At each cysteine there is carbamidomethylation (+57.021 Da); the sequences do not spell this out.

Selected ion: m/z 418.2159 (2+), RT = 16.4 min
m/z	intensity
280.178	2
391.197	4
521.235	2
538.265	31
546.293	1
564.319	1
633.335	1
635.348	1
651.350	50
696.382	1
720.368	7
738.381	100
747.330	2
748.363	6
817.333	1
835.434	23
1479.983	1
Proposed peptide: PSLFTDR (90%)
Formula: C37H58N10O12
Monoisotopic mass: 834.4236 Da
Error: -7.6 ppm
Matched intensity: 93%
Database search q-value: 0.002
Measured neutral mass: 834.417 Da
Stretches of unproven order: D6-R7
Ions assigned: y6 = 738.381; y5 = 651.350; y4 = 538.265; parent = 835.434; y6-H2O = 720.368; y3 = 391.197; y4-NH3 = 521.235; y5-H2O = 633.335; b5 = 546.293

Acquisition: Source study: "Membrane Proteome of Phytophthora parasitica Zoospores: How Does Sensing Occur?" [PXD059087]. The biological material was derived from Phytophthora nicotianae. Sample conditions: material: zoospore flagella membrane fraction; time: zoospore stage; medium: V8 liquid medium, then 2% water agar for 7 days, zoospores released in water; extract: membrane-enriched (Mem-PER), SDS-PAGE gel band in-gel tryptic digest. The peptides come from proteins digested with trypsin. The measurements were made on timsTOF Pro.